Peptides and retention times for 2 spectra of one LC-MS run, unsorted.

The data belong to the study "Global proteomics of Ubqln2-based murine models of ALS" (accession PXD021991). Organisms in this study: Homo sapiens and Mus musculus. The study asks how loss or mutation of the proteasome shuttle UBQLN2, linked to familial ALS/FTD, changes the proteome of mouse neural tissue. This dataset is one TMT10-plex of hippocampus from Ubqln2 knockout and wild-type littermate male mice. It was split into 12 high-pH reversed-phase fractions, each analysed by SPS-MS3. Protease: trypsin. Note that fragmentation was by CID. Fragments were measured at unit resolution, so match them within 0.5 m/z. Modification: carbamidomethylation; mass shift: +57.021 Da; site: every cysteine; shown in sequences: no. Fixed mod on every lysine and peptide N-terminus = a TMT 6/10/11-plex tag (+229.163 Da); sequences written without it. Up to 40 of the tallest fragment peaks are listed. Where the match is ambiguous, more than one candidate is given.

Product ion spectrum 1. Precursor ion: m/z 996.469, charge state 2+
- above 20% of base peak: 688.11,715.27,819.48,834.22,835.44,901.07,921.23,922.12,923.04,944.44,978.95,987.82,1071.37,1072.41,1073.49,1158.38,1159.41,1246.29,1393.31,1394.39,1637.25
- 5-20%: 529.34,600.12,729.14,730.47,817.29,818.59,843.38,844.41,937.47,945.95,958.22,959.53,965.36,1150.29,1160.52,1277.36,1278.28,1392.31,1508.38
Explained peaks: [(600.12, "y5"), (834.22, "y7"), (921.23, "y8"), (1277.36, "y11"), (529.34, "b3"), (715.27, "b5"), (843.38, "b6"), (958.22, "b7"), (1071.37, "b8"), (1158.38, "b9"), (729.14, "y6-H2O")]
Possible sequences: {"LGESVQDLSSFDEYSS": 0.99}
tR = 139.3 min

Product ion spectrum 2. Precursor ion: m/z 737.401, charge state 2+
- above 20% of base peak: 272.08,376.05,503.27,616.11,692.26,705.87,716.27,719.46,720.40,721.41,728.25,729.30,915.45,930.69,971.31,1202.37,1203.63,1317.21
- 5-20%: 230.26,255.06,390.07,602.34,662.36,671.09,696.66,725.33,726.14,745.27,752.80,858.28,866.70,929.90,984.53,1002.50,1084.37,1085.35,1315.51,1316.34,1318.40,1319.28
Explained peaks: [(272.08, "y2"), (729.30, "y7"), (858.28, "y8"), (971.31, "y9"), (1084.37, "y10"), (390.07, "b1"), (503.27, "b2"), (616.11, "b3"), (745.27, "b4"), (915.45, "b6"), (1002.50, "b7"), (1202.37, "b9"), (255.06, "y2-NH3"), (728.25, "precursor-H2O²⁺")]
Possible sequences: {"CLIEGLSAEPR": 0.99}
tR = 99.2 min